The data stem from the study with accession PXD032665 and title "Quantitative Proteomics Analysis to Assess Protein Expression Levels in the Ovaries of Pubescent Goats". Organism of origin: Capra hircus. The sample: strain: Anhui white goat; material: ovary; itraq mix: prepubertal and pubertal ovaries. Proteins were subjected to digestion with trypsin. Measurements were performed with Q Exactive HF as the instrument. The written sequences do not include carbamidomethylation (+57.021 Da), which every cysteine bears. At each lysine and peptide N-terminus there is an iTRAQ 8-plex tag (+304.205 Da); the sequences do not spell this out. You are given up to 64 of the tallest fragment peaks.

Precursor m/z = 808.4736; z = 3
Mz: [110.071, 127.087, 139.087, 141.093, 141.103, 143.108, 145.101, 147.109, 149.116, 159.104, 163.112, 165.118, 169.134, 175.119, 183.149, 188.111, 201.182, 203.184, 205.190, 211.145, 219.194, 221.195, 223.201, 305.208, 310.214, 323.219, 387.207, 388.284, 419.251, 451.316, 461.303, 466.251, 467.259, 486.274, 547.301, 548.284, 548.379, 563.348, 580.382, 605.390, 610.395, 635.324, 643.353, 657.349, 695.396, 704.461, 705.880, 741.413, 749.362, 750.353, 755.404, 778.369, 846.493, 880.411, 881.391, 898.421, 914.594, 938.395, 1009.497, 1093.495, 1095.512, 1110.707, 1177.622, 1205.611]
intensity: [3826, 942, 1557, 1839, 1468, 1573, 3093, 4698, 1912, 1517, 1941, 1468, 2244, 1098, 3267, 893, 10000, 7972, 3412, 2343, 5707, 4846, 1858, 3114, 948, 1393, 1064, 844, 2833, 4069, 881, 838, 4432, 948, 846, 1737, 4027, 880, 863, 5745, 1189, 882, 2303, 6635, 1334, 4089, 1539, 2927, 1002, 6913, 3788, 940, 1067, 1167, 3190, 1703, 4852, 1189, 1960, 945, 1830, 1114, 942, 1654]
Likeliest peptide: NESDMKPVPIVGPK
Match probability: 0.99
Modified residues: only the fixed ones | Theoretical neutral mass: 2422.4022 Da | Share of listed intensity explained: 34% | Bond coverage: 11 of 13 | Precursor neutral mass: 2422.399 Da
Labelled peaks: cleaved tag 305.208, b1 419.251, y1 451.316, y2 548.379, internal PVPIVG 563.348, y3 605.390, b3 635.324, b6²⁺ 657.349, y4 704.461, b7²⁺ 705.880, b4 750.353, b8²⁺ 755.404, b5 881.391, y6 914.594, y8 1110.707